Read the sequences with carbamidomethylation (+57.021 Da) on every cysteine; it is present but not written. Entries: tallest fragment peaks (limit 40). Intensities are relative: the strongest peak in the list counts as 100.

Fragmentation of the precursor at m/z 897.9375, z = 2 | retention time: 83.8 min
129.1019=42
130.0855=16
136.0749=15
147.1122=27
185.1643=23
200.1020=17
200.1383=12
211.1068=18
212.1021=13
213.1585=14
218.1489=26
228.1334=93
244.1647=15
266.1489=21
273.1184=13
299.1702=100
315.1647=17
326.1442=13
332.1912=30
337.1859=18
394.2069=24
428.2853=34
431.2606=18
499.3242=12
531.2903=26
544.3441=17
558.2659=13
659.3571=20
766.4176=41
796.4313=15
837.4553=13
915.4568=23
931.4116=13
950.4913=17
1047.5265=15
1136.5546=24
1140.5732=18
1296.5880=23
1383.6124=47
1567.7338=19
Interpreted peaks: {"299.1702": "b3+", "1296.5880": "y11+", "1383.6124": "y12+"}
Proposed peptide: ANIISSCSPM[Oxidation]TLLSER (prob. 0.60); alternatively LEKKLNDMNNMMNAK selected as M+1 (prob. 0.15)

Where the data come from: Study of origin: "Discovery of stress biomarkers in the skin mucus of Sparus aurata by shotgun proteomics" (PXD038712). This sample is of Sparus aurata origin. The sample: material: skin mucus; treatment: hypoxia. The digesting enzyme was trypsin. Instrument | Q Exactive.